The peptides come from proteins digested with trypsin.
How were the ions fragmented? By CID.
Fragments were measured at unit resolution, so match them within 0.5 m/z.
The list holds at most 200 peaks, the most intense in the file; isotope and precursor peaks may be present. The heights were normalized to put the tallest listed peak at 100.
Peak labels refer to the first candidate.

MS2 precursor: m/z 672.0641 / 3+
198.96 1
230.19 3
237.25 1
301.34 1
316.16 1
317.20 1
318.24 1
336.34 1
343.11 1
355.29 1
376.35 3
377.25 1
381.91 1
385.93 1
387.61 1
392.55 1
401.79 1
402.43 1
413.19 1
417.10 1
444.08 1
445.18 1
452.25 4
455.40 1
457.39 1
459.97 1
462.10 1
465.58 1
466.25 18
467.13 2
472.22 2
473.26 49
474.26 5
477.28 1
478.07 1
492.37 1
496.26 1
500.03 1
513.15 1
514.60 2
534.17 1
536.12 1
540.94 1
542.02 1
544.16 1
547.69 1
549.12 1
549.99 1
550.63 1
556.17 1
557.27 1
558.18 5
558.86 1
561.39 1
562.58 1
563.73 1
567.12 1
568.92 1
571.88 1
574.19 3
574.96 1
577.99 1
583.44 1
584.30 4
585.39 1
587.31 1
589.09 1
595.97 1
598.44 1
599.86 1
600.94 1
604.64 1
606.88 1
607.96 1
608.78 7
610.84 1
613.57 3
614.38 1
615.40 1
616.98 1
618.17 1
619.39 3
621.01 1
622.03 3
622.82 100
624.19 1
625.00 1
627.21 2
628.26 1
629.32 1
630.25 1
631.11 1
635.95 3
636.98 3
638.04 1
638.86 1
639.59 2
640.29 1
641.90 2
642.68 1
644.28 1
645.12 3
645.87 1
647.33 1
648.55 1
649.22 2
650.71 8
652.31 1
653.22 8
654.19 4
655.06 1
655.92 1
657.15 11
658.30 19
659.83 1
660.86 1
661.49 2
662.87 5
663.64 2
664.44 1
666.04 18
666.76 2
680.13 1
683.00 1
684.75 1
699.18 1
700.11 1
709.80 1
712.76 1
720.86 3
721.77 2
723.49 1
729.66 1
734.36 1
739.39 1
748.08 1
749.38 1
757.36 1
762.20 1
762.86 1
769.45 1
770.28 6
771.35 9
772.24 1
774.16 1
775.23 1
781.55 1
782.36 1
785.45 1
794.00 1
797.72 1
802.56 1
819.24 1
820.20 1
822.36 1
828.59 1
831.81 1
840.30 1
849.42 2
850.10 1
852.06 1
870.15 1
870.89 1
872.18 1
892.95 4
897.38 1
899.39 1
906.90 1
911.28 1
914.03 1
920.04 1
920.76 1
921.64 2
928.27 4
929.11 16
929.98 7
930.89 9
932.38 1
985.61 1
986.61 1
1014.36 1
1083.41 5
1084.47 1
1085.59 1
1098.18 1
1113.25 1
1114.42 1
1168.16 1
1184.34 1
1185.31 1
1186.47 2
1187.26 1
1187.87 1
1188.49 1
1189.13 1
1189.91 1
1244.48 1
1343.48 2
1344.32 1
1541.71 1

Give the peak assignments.
y2 +PK[TMT6plex] 473.26, y3 +T 574.19, y5 +VP 770.28, y8 +PSE 1083.41, b4++ 466.25, b5++ +P 514.60, b6++ +S 558.18, b7++ +E 622.82, b8 +V 1343.48, b9++ +P 720.86, b10++ +T 771.35, y4-H2O 653.22, precursor-H2O+++ 666.04, y2 isotope 474.26, y8 isotope 1084.47, b8 isotope 1344.32

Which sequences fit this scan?
[TMT6plex]-SQK[TMT6plex]EPSEVPTPK[TMT6plex]
Reliability: 0.99
Other possibilities: none